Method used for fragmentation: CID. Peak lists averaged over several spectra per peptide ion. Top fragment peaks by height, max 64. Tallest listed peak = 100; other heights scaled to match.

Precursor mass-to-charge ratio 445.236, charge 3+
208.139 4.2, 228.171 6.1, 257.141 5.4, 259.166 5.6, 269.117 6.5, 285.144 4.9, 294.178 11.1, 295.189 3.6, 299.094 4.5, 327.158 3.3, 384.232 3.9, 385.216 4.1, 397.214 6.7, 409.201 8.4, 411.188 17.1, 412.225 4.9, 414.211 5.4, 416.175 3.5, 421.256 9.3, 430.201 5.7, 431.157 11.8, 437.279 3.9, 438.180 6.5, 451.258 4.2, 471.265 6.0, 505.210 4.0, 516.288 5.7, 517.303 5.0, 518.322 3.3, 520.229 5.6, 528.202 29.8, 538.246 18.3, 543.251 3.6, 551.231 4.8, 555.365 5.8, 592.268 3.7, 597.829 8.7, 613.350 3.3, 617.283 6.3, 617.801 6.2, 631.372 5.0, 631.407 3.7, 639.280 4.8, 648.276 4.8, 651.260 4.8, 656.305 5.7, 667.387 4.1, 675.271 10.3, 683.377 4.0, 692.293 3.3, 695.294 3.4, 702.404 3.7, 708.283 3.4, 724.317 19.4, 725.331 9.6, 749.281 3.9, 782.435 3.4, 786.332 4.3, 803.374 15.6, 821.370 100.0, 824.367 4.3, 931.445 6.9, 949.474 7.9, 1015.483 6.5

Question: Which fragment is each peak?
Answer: 228.171: int. VK, 294.178: y2, 385.216: b3, 409.201: y3, 411.188: y6 2+, 412.225: int. KPW, 520.229: y4-H2O, 528.202: int. PWED, 538.246: y4, 617.801: y9 2+, 675.271: int. PWEDF, 724.317: y5, 725.331: y5 isotope, 803.374: y6-H2O, 821.370: y6, 931.445: y7-H2O, 949.474: y7

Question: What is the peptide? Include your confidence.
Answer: VWVKPWEDFK
P(correct): 0.99
Runners-up: none found

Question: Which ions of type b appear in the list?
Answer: b3.

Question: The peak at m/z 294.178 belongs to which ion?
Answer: m/z 294.178 is assigned as y2, that is, the last 2 residues (FK), charge 1+.

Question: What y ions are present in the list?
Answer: y2, y3, y4, y5, y6, y7 and y9.